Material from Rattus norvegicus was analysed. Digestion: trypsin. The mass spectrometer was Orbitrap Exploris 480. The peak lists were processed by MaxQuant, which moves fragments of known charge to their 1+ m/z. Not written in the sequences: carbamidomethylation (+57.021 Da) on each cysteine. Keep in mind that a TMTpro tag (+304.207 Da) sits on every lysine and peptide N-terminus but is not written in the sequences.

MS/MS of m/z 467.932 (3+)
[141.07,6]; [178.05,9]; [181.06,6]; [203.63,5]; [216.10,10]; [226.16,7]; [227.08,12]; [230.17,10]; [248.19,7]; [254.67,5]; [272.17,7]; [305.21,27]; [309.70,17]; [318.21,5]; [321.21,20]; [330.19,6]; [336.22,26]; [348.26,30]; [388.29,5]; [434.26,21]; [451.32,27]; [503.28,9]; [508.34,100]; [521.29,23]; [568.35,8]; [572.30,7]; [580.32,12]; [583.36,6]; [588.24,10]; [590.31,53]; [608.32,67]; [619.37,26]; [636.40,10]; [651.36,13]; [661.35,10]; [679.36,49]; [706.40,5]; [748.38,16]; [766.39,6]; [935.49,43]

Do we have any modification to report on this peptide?
No modification to report.

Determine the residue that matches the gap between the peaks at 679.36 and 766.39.
Here the gap is 87.03, a match for serine (S) with its residue mass of 87.03.

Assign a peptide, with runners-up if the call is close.
1. ESSASQGK	0.99

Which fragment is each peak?
216.10 int SQ, 226.16 y1++, 254.67 y2++, 305.21 cleaved tag, 434.26 b1, 451.32 y1, 503.28 b2-H2O, 508.34 y2, 521.29 b2, 580.32 a3, 590.31 b3-H2O, 608.32 b3, 619.37 y3-NH3, 636.40 y3, 651.36 a4, 661.35 b4-H2O, 679.36 b4, 706.40 y4-NH3, 748.38 b5-H2O, 766.39 b5

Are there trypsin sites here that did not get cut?
Count: 0.

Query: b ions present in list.
b1, b2, b3, b4 and b5.

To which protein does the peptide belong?
G protein-regulated inducer of neurite outgrowth 1 (Gprin1, A0A8I6AJM0), residues 470 to 477.